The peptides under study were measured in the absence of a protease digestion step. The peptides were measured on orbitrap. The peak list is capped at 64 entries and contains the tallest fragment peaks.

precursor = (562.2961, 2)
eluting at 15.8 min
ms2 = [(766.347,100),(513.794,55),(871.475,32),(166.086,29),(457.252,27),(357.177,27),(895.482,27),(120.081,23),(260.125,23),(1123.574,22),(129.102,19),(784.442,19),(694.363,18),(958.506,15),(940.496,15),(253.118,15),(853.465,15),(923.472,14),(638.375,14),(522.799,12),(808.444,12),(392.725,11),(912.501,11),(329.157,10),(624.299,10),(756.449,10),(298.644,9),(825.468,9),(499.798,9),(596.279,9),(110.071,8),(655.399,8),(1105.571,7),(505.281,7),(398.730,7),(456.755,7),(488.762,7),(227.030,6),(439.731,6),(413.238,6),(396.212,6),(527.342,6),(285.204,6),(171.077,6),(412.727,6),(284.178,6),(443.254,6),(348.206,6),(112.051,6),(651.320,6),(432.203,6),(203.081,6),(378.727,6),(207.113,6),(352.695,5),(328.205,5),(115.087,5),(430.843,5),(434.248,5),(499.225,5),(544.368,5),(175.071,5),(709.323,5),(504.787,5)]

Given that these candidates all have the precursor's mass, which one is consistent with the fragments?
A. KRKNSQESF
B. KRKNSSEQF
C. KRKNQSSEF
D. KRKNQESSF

The answer is KRKNQESSF, option D.

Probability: 99%
Matched peaks:
| m/z | ion |
|---|---|
| 166.09 | y1 |
| 253.12 | y2 |
| 285.20 | b2 |
| 527.34 | b4 |
| 655.40 | b5 |
| 328.21 | b5++ |
| 784.44 | b6 |
| 392.73 | b6++ |
| 871.48 | b7 |
| 958.51 | b8 |
| 638.38 | b5-NH3 |
| 853.47 | b7-H2O |
| 940.50 | b8-H2O |
| 756.45 | a6 |
| 120.08 | imm. F |